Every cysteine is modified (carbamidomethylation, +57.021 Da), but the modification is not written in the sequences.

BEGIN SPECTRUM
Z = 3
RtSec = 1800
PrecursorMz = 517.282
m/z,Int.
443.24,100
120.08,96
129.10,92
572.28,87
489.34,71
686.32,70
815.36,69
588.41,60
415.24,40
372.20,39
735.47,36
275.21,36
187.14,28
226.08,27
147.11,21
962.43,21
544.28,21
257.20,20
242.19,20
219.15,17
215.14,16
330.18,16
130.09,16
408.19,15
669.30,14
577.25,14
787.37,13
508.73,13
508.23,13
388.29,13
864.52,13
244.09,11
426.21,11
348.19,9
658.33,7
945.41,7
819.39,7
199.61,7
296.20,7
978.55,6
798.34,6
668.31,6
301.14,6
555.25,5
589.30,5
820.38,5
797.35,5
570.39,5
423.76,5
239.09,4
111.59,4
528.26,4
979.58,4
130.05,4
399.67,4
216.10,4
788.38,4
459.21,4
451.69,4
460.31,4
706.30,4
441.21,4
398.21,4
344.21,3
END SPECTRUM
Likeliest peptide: RTNAENEFVTIKK
Probability: 0.80
Other contenders: [+43.0058]-RTAAENEFVTLKK, probability 0.10
The evidence is split between these peptides.
Neutral mass: 1548.824 Da
Labelled peaks (top candidate): 120.08 -> Imm-F, 129.10 -> y1-H2O, 130.09 -> y1-NH3, 147.11 -> y1, 187.14 -> int(TI-CO), 215.14 -> int(TI), 216.10 -> int(TN), 226.08 -> int(EN-H2O), 242.19 -> int(IK), 244.09 -> int(EN), 257.20 -> y2-H2O, 275.21 -> y2, 330.18 -> int(FVT-H2O), 348.19 -> int(FVT), 372.20 -> b3, 388.29 -> y3, 399.67 -> b7-NH3²⁺, 408.19 -> b7²⁺, 415.24 -> a4, 423.76 -> y7-H2O²⁺, 426.21 -> b4-NH3, 443.24 -> b4, 489.34 -> y4, 544.28 -> a5, 555.25 -> b5-NH3, 570.39 -> y5-H2O, 572.28 -> b5, 588.41 -> y5, 658.33 -> a6, 668.31 -> b6-H2O, 686.32 -> b6, 735.47 -> y6, 787.37 -> a7, 797.35 -> b7-H2O, 798.34 -> b7-NH3, 815.36 -> b7, 864.52 -> y7, 945.41 -> b8-NH3, 962.43 -> b8

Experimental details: Source species: Homo sapiens. The digest was prepared with trypsin. Fragmentation | HCD.